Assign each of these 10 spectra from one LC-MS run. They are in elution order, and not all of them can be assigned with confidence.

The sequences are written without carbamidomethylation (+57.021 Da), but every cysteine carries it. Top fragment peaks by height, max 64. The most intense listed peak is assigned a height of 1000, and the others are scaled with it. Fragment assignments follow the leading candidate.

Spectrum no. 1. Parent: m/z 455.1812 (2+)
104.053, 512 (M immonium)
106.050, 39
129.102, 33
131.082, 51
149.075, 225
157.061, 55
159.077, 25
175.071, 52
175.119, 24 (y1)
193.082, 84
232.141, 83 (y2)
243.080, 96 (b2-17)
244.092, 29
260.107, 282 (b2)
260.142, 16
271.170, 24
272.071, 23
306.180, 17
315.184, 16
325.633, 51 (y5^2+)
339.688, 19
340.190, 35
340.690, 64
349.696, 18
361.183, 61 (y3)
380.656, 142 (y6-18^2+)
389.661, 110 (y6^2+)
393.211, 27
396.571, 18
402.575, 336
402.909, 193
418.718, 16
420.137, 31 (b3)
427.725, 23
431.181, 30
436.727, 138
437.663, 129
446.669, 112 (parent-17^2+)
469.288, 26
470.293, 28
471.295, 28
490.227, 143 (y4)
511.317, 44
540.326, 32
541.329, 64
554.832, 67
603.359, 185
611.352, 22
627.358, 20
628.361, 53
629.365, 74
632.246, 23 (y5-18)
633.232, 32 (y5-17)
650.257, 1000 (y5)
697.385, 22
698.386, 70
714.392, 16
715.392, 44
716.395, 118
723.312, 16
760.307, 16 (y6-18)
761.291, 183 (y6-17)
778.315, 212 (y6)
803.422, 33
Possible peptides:
  MQCEEGR (confidence 99%)
Bonds covered: 6 of 6 | Measured neutral mass: 908.348 Da
Apparently also in the isolation window: RAAVAASSSS/2 at m/z 453.74, with y1 106.050, y2 193.082, b5 469.288, b6 540.326, b7 627.358, b8 714.392

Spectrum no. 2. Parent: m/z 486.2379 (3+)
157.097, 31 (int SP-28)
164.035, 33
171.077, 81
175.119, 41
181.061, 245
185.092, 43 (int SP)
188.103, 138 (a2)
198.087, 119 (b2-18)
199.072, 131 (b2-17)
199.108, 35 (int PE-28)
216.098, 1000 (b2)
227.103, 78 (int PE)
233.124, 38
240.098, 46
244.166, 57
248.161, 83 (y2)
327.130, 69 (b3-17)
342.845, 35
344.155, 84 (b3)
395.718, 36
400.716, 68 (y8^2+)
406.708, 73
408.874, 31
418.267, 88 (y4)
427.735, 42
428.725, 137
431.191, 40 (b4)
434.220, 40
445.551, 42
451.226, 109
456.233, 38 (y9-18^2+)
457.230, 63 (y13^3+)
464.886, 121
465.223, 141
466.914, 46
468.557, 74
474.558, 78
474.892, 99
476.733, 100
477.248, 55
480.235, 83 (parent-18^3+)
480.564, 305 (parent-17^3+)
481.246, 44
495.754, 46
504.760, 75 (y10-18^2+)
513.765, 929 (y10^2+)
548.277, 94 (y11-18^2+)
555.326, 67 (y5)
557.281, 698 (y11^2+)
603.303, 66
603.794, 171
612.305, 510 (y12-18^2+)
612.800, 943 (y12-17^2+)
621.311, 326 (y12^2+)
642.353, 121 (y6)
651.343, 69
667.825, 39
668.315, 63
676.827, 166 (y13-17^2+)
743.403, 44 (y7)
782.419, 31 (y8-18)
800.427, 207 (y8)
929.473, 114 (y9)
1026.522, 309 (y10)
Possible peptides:
  SQQSPEGTSHGLTK (confidence 99%)
Bonds covered: 11 of 13 | Measured neutral mass: 1455.692 Da

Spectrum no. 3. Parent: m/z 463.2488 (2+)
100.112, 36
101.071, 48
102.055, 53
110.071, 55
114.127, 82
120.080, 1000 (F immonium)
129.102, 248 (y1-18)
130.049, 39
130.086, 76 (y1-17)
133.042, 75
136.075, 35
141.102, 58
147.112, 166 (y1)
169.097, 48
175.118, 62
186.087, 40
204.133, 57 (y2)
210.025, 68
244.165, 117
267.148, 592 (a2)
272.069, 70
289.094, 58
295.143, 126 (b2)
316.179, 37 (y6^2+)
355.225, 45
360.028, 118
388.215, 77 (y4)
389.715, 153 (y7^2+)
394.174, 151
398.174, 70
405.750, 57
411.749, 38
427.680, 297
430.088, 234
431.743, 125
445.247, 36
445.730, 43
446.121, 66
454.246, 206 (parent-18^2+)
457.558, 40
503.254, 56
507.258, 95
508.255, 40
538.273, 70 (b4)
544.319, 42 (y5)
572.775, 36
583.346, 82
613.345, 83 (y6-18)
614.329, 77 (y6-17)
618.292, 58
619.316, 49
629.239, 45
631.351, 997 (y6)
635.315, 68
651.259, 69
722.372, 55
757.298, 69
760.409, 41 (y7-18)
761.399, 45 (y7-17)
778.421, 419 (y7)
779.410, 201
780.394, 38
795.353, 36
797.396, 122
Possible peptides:
  FFSRPSGK (confidence 99%)
Bonds covered: 6 of 7 | Measured neutral mass: 924.483 Da

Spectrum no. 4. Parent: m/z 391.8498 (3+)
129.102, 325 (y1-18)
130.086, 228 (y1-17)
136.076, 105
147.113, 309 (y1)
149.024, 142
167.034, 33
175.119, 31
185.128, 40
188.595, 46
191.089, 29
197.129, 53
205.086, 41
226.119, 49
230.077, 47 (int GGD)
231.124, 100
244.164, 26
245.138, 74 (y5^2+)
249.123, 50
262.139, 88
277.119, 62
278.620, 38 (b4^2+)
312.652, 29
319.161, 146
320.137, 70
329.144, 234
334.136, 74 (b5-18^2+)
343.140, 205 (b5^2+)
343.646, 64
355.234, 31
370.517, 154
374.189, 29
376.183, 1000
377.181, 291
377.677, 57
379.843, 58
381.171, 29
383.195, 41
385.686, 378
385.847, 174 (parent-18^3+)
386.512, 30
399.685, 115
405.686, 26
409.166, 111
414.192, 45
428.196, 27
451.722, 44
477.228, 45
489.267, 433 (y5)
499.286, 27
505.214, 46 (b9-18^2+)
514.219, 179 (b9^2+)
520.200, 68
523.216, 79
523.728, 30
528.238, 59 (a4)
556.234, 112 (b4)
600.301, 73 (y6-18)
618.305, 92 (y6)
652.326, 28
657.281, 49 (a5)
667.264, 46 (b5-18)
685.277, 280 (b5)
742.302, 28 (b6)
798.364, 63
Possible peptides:
  (pyro)-QRCQEGGDIK (confidence 90%)
Bonds covered: 4 of 9 | Measured neutral mass: 1172.528 Da

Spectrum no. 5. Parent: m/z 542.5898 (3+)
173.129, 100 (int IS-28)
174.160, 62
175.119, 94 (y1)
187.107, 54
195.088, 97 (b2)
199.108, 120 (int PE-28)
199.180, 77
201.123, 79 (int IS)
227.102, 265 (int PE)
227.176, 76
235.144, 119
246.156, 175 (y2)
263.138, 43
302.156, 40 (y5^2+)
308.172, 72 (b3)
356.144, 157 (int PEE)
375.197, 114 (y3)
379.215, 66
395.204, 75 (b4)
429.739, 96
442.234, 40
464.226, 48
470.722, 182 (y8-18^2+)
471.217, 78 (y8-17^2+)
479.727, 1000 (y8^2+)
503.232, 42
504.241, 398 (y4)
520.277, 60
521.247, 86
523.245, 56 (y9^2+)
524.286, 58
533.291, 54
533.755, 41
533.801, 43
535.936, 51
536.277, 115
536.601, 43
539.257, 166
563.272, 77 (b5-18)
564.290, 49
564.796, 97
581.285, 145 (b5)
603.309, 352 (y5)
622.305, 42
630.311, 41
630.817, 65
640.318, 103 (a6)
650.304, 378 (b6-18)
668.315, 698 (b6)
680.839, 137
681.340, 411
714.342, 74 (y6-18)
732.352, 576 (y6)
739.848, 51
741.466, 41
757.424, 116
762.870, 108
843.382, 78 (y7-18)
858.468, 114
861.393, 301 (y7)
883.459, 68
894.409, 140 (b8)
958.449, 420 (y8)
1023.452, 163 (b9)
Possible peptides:
  HGISWSPEEVEEAR (confidence 99%)
Bonds covered: 12 of 13 | Measured neutral mass: 1624.748 Da

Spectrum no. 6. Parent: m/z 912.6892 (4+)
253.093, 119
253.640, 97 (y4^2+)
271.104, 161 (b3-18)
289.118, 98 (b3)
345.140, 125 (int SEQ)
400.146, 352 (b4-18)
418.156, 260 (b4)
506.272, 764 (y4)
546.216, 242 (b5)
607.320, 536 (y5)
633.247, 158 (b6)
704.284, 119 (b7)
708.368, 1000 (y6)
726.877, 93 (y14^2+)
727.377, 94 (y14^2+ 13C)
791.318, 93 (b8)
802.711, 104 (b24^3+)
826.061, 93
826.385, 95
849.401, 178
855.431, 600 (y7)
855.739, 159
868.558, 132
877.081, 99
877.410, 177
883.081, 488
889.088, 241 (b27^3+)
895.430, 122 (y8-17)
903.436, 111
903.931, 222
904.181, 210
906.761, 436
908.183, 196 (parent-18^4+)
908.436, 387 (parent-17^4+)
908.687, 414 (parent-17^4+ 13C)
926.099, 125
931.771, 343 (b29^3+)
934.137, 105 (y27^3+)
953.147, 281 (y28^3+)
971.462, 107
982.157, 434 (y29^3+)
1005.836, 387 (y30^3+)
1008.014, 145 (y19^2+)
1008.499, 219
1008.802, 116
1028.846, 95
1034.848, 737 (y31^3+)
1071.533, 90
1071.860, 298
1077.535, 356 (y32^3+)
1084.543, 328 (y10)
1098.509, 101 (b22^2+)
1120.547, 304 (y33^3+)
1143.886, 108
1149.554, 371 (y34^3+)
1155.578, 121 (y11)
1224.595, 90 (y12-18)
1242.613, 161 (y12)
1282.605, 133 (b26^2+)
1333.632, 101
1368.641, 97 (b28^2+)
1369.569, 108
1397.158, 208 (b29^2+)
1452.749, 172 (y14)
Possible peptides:
  NSSEQSASGPATGGHHQPLHQSPLSATAGFTTPSFR (confidence 99%)
Bonds covered: 19 of 35 | Measured neutral mass: 3646.728 Da

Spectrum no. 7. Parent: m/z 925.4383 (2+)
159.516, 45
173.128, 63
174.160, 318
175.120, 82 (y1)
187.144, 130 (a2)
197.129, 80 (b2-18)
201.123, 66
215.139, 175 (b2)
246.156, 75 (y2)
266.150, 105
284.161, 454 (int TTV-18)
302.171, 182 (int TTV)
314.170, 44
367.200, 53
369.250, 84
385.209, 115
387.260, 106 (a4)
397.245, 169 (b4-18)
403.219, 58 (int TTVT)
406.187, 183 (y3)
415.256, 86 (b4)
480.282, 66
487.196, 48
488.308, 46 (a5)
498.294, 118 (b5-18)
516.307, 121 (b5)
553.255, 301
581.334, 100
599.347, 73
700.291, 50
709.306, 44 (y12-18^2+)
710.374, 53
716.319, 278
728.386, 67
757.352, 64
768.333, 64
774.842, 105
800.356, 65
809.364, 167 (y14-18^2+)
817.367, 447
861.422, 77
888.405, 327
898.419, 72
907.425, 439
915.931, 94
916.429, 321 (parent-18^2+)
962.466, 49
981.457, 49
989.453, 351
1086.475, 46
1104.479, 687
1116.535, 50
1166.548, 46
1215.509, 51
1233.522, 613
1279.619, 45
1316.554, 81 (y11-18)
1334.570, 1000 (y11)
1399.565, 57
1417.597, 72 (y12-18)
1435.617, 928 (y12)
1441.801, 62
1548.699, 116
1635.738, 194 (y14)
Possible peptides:
  ITTVTDVDTATYYCAR (confidence 45%)
  ITTVDTVDTATYYCAR (confidence 30%)
Two adjacent residues could be the other way round.
Measured neutral mass: 1848.862 Da

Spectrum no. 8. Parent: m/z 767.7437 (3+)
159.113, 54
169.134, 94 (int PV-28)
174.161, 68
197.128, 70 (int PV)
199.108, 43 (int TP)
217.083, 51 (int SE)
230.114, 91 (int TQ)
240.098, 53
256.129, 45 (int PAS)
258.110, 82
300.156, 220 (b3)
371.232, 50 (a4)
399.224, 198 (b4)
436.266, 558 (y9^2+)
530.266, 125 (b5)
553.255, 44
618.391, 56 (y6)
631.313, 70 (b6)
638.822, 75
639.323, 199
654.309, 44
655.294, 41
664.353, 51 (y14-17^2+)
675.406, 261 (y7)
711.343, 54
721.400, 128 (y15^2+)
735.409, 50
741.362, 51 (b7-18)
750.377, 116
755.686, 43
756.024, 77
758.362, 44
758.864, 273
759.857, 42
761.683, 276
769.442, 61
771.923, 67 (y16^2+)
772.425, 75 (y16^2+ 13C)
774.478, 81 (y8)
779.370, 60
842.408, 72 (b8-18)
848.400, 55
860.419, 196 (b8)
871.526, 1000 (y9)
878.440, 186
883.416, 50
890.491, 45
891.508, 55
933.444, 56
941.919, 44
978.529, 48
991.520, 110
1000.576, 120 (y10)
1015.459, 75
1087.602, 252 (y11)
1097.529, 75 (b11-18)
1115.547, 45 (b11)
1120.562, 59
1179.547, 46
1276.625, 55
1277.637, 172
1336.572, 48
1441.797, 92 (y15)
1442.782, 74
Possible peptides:
  ADIVMTQTPASVSEPVGGTVTIK (confidence 99%)
Bonds covered: 13 of 22 | Measured neutral mass: 2300.209 Da

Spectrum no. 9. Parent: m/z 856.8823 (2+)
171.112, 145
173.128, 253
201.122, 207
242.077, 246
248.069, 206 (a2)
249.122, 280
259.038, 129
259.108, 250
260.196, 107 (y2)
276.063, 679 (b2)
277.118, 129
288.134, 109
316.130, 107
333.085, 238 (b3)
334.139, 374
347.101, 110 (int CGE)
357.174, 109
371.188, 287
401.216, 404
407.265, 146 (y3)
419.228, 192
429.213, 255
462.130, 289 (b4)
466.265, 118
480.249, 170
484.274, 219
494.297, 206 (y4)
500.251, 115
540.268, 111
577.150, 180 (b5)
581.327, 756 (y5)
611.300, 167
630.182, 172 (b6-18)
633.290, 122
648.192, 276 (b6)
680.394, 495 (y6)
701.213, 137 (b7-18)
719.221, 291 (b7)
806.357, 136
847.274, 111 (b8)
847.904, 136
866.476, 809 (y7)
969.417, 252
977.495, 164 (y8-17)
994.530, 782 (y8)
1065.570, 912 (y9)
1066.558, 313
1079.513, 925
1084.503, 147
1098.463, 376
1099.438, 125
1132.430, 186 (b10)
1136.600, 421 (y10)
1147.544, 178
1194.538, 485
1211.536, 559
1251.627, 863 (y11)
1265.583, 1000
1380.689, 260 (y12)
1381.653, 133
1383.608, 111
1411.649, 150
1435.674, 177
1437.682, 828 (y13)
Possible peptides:
  DCGEDAAQWVSSFLK (confidence 99%)
Bonds covered: 12 of 14 | Measured neutral mass: 1711.750 Da

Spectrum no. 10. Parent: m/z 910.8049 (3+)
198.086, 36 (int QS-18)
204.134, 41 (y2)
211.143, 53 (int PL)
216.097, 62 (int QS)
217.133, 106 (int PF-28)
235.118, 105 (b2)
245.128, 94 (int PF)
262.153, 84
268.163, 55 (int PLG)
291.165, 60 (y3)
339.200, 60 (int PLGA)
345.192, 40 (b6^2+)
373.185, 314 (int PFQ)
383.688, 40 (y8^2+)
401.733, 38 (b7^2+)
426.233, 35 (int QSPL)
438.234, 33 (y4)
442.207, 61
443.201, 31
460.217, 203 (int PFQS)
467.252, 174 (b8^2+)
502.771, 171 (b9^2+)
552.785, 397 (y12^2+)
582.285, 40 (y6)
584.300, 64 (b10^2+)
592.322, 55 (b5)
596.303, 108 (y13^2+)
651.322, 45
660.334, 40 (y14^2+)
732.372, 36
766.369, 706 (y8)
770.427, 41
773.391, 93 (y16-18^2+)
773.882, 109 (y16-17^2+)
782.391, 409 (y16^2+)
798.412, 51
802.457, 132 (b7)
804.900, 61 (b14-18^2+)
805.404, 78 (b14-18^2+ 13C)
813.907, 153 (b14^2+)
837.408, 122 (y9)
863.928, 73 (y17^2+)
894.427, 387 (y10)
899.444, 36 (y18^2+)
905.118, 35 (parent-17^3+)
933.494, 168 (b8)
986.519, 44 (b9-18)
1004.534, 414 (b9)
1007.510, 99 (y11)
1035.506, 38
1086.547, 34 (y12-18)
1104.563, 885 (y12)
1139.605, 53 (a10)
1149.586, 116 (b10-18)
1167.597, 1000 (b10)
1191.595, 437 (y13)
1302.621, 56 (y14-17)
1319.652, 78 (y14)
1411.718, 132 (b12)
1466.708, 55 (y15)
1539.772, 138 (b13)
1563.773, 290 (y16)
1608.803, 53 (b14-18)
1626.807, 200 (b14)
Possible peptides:
  HPFPLPLMAYPFQSPLGAPSGSFSGK (confidence 90%)
Bonds covered: 19 of 25 | Measured neutral mass: 2729.393 Da

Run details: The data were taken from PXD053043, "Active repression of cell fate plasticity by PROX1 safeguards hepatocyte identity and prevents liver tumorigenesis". Sample organism: Mus musculus. Nuclei isolated from liver or hippocampus; PROX1 or control IgG immunoprecipitation on Protein A/G beads; trypsin digestion by autoSP3; nanoLC C18 60 min gradient, Orbitrap Exploris 480, data-dependent acquisition, MaxQuant label-free quantification. Experimental condition: strain: C57BL/6N; extract: nuclear lysate immunoprecipitation. Peptides were produced with trypsin as the protease. Measured on Orbitrap Exploris 480 (HCD).